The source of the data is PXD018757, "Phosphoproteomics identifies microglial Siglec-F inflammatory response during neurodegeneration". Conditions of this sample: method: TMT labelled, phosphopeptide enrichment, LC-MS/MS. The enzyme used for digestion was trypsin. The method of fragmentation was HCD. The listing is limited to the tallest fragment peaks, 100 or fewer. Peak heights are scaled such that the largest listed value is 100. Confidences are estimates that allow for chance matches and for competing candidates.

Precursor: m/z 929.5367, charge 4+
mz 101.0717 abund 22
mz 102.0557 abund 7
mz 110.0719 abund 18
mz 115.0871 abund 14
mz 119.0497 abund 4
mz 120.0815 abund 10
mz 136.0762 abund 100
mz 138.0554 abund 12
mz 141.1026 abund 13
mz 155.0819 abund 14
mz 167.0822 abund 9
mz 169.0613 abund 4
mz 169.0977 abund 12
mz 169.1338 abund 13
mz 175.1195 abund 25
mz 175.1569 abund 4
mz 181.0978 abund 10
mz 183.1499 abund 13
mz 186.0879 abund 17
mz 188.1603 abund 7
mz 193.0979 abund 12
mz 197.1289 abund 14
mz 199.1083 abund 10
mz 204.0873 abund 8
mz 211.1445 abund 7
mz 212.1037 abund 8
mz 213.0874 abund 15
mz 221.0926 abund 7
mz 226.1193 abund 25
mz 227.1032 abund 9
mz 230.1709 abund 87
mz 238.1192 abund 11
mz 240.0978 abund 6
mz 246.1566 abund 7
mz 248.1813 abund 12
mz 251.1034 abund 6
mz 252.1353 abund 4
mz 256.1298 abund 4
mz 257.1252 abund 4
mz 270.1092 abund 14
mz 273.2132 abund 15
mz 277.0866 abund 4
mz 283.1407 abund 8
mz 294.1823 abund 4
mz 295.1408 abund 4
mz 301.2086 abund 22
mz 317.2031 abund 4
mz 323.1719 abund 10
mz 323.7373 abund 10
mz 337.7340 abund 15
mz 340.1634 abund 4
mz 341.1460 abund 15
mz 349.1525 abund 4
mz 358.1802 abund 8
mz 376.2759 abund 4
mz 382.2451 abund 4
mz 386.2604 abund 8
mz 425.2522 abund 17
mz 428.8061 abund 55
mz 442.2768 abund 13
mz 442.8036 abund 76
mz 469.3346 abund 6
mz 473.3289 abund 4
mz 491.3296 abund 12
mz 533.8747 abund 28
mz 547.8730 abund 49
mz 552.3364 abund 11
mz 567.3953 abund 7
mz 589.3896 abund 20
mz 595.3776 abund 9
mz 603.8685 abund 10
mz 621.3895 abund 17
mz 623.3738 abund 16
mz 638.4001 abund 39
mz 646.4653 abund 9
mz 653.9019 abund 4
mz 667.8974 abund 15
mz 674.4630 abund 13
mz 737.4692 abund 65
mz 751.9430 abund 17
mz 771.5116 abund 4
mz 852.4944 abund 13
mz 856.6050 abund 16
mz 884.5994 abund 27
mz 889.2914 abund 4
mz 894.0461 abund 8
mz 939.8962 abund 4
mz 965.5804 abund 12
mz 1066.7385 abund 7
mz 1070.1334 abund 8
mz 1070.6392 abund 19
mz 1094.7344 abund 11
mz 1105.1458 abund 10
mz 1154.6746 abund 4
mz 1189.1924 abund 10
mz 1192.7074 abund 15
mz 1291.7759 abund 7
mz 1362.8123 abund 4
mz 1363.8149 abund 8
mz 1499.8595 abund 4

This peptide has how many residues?
Peptide length = 28 residues.

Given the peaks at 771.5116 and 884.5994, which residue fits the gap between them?
A residue mass of 113.0841, that of leucine or isoleucine (L/I), matches the observed gap of 113.0878.

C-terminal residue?
Arginine (R).

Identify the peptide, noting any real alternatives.
(tmt)-SK(tmt)PIPIM(ox)PAS(ph)PQK(tmt)GHAVNLLDVPVPVAR
Estimated probability: 0.99

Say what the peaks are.
y1 at 175.1195, y2 at 246.1566, y4 at 442.2768, y6 at 638.4001, y7 at 737.4692, y8 at 852.4944, y9 at 965.5804, y11 at 1192.7074, y12 at 1291.7759, y13 at 1362.8123, y14 at 1499.8595, y18^2 at 1070.1334, b1 at 317.2031, b2 at 674.4630, b2^2 at 337.7340, b3 at 771.5116, b3^2 at 386.2604, b4 at 884.5994, b4^2 at 442.8036, b5^2 at 491.3296, b6 at 1094.7344, b6^2 at 547.8730, b7^2 at 621.3895, y4-17 at 425.2522, a2 at 646.4653, a4 at 856.6050, a6 at 1066.7385, internal PVP at 294.1823, internal PIM(ox) at 358.1802, imm. Q at 101.0717, imm. H at 110.0719, cleaved tag at 230.1709, y18^2 isotope at 1070.6392

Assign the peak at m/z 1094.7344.
Ion b6 is the peak at m/z 1094.7344: the first 6 residues (SKPIPI), charge 1+.

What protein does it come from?
Dynamin-1-like protein (Dnm1l, Q8K1M6), residues 607 to 634.